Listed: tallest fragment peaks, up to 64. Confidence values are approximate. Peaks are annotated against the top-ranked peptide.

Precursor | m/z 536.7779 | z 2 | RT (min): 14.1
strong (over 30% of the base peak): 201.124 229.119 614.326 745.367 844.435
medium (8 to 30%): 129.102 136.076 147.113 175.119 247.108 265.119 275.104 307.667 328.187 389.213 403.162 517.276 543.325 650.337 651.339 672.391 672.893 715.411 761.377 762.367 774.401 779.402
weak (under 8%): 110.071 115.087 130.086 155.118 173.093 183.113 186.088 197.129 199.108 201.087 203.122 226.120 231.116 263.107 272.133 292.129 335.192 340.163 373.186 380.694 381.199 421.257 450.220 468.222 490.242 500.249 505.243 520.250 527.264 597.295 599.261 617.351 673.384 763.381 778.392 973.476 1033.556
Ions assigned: y1+ +K 147.113, y3+ +NQ 389.213, y4+ +Q 517.276, y5+ +P 614.326, y5++ 307.667, y6+ +M 745.367, y6++ 373.186, y7+ +V 844.435, y8+ +E 973.476, b2+ +VE 229.119, b3+ +V 328.187, y1-H2O+ 129.102, y1-NH3+ 130.086, y4-NH3+ 500.249, y5-NH3+ 597.295, a2+ 201.124, internal VM-CO 203.122, internal PQ 226.120, internal VM 231.116, internal PQN 340.163, internal PQNQ 468.222
Rank 1: VEVMPQNQK
Chance of being right: 99%
Monoisotopic mass: 1071.5383 Da | Mass error: +2.8 ppm | Matched intensity: 55% | Bonds covered: 7 of 8 | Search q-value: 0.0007 | Organism: Mus musculus | Cleavage: one end was not made by the enzyme

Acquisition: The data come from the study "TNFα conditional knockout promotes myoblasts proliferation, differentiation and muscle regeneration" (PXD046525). The biological material was derived from Mus musculus. Digestion was done with trypsin. The measurements used Orbitrap Exploris 480 as the mass spectrometer and HCD for fragmentation.